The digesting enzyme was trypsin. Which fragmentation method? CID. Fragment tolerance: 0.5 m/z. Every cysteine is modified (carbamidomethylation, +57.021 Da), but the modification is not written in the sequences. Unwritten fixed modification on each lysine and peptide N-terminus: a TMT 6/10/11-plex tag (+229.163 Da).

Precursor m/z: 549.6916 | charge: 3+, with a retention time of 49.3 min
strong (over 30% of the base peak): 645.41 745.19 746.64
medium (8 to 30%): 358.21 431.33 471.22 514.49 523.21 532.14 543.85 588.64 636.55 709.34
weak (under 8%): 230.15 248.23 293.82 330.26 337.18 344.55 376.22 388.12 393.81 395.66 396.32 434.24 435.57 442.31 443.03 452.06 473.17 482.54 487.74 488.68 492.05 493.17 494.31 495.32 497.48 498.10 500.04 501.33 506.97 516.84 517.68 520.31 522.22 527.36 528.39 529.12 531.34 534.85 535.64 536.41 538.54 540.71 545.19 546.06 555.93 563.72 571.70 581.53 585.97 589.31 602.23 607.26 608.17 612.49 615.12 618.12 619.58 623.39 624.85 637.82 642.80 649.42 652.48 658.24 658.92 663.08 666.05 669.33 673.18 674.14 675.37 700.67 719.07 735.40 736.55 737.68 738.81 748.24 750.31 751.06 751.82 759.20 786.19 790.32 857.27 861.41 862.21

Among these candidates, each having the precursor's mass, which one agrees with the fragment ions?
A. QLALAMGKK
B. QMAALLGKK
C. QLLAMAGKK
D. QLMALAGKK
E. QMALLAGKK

D = QLMALAGKK.

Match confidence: 0.99
Ion assignments:
ion	m/z
b1+ or y1-H2O+	358.21
y1+	376.22
y4++	431.33
b2+	471.22
y6++	523.21
prec-H2O+++	543.85
y7++	588.64
b3+	602.23
b8++	636.55
y8++	645.41
b4+	673.18
b4+ isotope	674.14
y4+	861.41